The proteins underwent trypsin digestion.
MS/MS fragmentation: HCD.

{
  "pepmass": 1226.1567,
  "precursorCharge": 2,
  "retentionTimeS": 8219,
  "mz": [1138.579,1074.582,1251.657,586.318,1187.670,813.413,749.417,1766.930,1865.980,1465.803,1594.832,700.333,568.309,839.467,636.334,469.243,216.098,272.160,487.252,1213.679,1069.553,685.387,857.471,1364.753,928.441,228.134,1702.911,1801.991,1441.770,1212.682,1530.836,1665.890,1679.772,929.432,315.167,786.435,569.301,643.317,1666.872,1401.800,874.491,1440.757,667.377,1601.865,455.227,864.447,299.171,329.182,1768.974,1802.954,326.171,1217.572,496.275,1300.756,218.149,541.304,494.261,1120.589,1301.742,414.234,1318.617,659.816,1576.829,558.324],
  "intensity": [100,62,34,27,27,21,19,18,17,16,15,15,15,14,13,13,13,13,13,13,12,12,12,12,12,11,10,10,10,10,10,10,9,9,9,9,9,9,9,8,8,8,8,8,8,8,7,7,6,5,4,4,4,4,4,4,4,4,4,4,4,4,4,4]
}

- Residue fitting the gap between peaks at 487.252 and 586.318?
  For a gap of 99.066, the match is valine (V), with residue mass 99.068.

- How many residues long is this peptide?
  It contains 23 residues.

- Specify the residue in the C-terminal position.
  Lysine, symbol K.

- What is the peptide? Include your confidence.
  SAISQVVTAETLLPIDLGM(ox)TTFK
Match probability: 0.99

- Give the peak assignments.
  int SQ at 216.098 | int QV at 228.134 | b3 at 272.160 | int SQV at 315.167 | int PID at 326.171 | int ISQ at 329.182 | int SQVV at 414.234 | b5-H2O at 469.243 | b5 at 487.252 | y4 at 496.275 | a6 at 558.324 | b6-H2O at 568.309 | b6-NH3 at 569.301 | b6 at 586.318 | y6-CH4SO at 636.334 | y5 at 643.317 | b7-H2O at 667.377 | b7 at 685.387 | y6 at 700.333 | y7-CH4SO at 749.417 | b8 at 786.435 | y7 at 813.413 | b9-H2O at 839.467 | b9 at 857.471 | y8-CH4SO at 864.447 | y8 at 928.441 | b11-H2O at 1069.553 | y10-CH4SO at 1074.582 | y10-H2O at 1120.589 | y10 at 1138.579 | y11-CH4SO at 1187.670 | y11 at 1251.657 | y12-CH4SO at 1300.756 | y12 at 1364.753 | y13-CH4SO at 1401.800 | y13 at 1465.803 | y14-CH4SO at 1530.836 | y14-H2O at 1576.829 | y14 at 1594.832 | y15 at 1665.890 | y16 at 1766.930 | y17-CH4SO at 1801.991 | y17 at 1865.980

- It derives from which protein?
  ATP synthase gamma chain (atpG, Q6MGM6, Bdellovibrio bacteriovorus), residues 177 to 199.

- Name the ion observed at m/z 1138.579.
  The ion y10 accounts for m/z 1138.579: the last 10 residues (PIDLGMTTFK), charge 1+.

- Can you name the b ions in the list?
  b3, b5, b6, b7, b8 and b9.